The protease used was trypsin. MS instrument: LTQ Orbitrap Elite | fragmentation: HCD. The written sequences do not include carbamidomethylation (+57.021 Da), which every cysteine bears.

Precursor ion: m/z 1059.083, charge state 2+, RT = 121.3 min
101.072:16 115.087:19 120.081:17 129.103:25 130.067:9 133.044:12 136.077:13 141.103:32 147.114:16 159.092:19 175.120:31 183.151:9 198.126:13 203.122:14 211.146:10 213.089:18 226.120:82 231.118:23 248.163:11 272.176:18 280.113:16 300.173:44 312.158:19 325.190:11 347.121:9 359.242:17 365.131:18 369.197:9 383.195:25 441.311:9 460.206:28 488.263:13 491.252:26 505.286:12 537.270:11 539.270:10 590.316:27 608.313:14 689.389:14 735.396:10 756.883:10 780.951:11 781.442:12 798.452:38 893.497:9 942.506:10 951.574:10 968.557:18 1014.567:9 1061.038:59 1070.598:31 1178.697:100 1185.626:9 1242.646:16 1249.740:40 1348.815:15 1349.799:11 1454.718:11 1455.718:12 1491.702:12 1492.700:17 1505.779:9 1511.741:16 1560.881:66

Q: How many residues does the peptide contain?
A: Peptide length = 20 residues.

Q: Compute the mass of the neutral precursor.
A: 2116.151 Da; that is (m/z − 1.00728) times 2.

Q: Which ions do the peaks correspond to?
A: y11 at 1178.70, y15 at 1560.88, y12 at 1249.74, y7 at 798.45, y1 at 175.12, int. PDVA at 383.20, b2 at 231.12, int. PDV at 312.16, y9 at 968.56, y3 at 359.24, Imm-Q at 101.07, y13 at 1348.82, a2 at 203.12, int. PVQ at 325.19, int. PQPDV at 537.27, y15++ at 780.95, b5-H2O at 539.27, y17++ at 893.50

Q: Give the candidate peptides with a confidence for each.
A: VMTPQPDVAPIGLPVQDALR
Estimated confidence: very strong
Lower-ranked matches: none close